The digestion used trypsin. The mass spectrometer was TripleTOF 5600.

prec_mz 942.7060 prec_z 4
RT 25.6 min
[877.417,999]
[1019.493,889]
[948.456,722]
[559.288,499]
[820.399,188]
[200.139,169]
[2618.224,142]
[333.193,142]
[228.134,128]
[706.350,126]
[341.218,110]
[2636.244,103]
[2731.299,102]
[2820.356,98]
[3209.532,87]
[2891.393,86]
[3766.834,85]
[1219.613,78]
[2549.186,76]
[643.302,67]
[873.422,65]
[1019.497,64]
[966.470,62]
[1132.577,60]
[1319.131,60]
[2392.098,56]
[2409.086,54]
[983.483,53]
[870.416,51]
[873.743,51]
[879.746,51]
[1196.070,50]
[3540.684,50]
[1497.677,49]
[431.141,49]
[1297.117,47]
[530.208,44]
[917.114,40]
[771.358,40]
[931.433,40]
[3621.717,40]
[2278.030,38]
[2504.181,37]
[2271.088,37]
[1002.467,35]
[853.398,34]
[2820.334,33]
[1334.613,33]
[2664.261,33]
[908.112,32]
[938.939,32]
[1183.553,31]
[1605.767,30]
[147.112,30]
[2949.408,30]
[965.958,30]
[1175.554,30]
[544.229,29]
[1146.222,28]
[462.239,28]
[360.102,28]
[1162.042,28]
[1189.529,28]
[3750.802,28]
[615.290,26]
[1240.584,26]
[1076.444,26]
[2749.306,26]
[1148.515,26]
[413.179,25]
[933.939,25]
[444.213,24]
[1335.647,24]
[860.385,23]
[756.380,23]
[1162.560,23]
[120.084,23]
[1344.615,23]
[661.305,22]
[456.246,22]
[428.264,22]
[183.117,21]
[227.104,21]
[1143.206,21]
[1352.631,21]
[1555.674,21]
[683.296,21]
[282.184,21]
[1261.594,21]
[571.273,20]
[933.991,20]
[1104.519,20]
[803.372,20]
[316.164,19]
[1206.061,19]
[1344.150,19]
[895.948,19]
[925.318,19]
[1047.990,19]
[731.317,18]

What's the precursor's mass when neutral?
3766.795 Da, from (m/z − 1.00728) × 4.

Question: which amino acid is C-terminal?
Lysine, K.

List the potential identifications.
NLLDDEAVLVGGANHSHATQDLYDSIAAGNFPEWK (almost certain)

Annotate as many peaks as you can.
y1 147.112 | y2 333.193 | y3 462.239 | y4 559.288 | y5 706.350 | y6 820.399 | y7 877.417 | y8 948.456 | y9 1019.493 | y10 1132.577 | y11 1219.613 | y12 1334.613 | y13 1497.677 | y32+++ 1143.206 | y33 3540.684 | b2 228.134 | b3 341.218 | b4 456.246 | b5 571.273 | b7 771.358 | b8 870.416 | b16 1605.767 | b22 2271.088 | b24 2549.186 | b25 2636.244 | b26 2749.306 | b26+++ 917.114 | b27 2820.334 | b28 2891.393 | b29+++ 983.483 | b31 3209.532 | b34 3621.717 | y2-NH3 316.164 | y6-NH3 803.372 | y7-NH3 860.385 | y8-NH3 931.433 | y9-NH3 1002.467 | b6-NH3 683.296 | b8-NH3 853.398 | b9-NH3 966.470 | b25-H2O 2618.224 | b26-H2O 2731.299 | a2 200.139 | PE internal 227.104 | DDE internal 360.102 | PEW internal 413.179 | DDEA internal 431.141

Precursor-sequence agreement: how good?
Calc. m/z 942.7039, error +2.3 ppm.

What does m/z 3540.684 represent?
The ion y33 gives the peak at m/z 3540.684; it corresponds to the last 33 residues (LDDEAVLVGGANHSHATQDLYDSIAAGNFPEWK), charge 1+.